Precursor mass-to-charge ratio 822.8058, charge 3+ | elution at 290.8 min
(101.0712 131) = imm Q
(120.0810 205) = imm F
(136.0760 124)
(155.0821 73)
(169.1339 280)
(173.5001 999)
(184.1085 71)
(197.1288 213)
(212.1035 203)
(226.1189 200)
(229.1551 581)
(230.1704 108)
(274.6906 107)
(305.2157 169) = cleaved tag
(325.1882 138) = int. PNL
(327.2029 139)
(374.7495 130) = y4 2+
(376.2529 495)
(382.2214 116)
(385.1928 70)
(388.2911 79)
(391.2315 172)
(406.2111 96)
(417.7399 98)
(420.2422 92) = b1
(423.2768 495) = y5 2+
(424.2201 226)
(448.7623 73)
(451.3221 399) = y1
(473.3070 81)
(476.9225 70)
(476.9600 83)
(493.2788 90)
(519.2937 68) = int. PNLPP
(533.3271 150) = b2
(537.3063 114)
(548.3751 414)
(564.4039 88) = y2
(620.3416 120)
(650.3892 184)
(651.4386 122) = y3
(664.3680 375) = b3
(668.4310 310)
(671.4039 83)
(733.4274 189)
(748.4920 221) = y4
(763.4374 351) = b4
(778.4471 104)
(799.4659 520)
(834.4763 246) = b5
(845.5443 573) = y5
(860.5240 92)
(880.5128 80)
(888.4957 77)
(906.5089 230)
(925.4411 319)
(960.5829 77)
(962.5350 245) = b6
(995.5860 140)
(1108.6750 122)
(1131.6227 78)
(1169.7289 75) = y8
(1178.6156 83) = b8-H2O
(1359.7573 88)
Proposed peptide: [TMTpro]-DLMVAQFSTPNLPPSLK[TMTpro], 99%
Chemical formula: C100[13C]14H186N22[15N]4O31S
Theoretical neutral mass: 2465.3849 Da
Explained intensity: 35%
Cleavages seen: 12 of 16
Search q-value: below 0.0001
Protein: Acylamino-acid-releasing enzyme (Apeh, Q8R146)
Location: 418-434
Organism: Mus musculus
Precursor neutral mass: 2465.396 Da

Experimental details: Sample: Mus musculus. Proteolysis was carried out with trypsin. The mass spectrometer used was Orbitrap Fusion, with HCD as the fragmentation method.